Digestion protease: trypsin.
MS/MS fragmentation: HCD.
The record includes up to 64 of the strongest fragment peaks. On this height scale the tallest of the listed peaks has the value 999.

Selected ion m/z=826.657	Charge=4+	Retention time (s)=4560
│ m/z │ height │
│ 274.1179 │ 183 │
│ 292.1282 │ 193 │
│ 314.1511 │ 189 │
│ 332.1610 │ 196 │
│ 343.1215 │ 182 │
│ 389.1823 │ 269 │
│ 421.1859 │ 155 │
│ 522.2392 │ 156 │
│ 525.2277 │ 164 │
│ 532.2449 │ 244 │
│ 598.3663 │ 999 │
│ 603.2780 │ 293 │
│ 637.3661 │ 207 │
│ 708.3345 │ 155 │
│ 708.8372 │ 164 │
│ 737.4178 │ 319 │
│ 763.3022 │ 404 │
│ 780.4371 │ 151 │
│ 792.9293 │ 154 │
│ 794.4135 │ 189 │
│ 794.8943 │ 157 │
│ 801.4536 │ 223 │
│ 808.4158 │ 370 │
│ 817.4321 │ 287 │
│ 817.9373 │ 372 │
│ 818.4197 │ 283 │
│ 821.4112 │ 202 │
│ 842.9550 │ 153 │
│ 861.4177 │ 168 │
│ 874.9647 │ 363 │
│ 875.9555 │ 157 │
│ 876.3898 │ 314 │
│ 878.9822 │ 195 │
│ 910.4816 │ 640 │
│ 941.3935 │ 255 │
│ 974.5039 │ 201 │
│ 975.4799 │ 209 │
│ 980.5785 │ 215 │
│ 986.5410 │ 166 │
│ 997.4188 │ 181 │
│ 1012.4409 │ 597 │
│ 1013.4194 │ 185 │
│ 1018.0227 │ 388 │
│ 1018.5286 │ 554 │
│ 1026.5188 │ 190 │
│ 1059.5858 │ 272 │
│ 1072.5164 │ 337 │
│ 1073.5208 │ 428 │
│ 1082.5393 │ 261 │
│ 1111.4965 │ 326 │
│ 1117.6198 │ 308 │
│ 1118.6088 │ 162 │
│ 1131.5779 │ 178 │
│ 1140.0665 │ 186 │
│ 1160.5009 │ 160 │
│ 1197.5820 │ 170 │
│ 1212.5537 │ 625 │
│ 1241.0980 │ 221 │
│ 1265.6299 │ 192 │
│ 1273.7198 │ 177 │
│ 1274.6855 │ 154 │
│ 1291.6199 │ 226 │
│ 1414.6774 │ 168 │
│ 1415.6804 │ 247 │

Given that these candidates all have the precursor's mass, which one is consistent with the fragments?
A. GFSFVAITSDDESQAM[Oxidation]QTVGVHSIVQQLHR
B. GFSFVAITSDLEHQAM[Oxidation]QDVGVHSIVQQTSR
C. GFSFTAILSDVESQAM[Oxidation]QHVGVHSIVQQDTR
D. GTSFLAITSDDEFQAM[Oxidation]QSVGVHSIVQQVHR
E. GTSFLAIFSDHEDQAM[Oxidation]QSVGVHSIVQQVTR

A, which is GFSFVAITSDDESQAM[Oxidation]QTVGVHSIVQQLHR.

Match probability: 99%
Annotated peaks: 274.1179 -> b3-H2O; 292.1282 -> b3; 421.1859 -> b4-H2O; 637.3661 -> y11^2+; 737.4178 -> y13^2+; 780.4371 -> y6; 792.9293 -> y14-NH3^2+; 801.4536 -> y14^2+; 861.4177 -> y23^3+; 874.9647 -> y15^2+; 910.4816 -> b9; 974.5039 -> y17^2+; 980.5785 -> y8; 1018.0227 -> y18^2+; 1018.5286 -> y18^2+ iso1; 1082.5393 -> y19^2+; 1117.6198 -> y9; 1140.0665 -> y20^2+; 1197.5820 -> y21^2+; 1241.0980 -> y22^2+; 1273.7198 -> y11; 1291.6199 -> y23^2+